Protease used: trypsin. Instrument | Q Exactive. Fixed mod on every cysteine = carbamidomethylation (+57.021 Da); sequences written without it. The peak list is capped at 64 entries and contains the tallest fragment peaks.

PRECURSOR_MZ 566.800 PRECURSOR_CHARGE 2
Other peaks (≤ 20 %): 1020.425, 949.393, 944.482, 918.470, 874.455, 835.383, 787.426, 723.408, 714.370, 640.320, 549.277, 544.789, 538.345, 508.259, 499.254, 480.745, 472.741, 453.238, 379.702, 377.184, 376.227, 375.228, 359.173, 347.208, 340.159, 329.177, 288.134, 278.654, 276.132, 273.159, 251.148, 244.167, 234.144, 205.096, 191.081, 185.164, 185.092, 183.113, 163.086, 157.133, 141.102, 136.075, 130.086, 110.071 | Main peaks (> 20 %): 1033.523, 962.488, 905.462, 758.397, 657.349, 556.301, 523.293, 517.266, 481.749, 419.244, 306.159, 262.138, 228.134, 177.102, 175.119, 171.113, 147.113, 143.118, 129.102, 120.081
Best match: VAGFTTHLMR
Confidence: confident, 99%
Could also be: -
Molecular formula: C50H81N15O13S
Theoretical neutral mass: 1131.5859 Da
Bond coverage: 9 of 9
Neutral mass: 1131.585 Da
Stretches of unproven order: none
Assignments: imm. H = 110.071; imm. F = 120.081; a2 = 143.118; b2 = 171.113; y1 = 175.119; internal GF-CO = 177.102; internal GF = 205.096; b3 = 228.134; internal HL = 251.148; internal AGF = 276.132; y2 = 306.159; y5(2+) = 329.177; internal TTH = 340.159; internal AGFT = 377.184; y6(2+) = 379.702; y3 = 419.244; y7(2+) = 453.238; y8-H2O(2+) = 472.741; y8(2+) = 481.749; y9-H2O(2+) = 508.259; y9(2+) = 517.266; y4 = 556.301; y5-NH3 = 640.320; y5 = 657.349; y6 = 758.397; y7 = 905.462; y8-H2O = 944.482; y8 = 962.488; y9 = 1033.523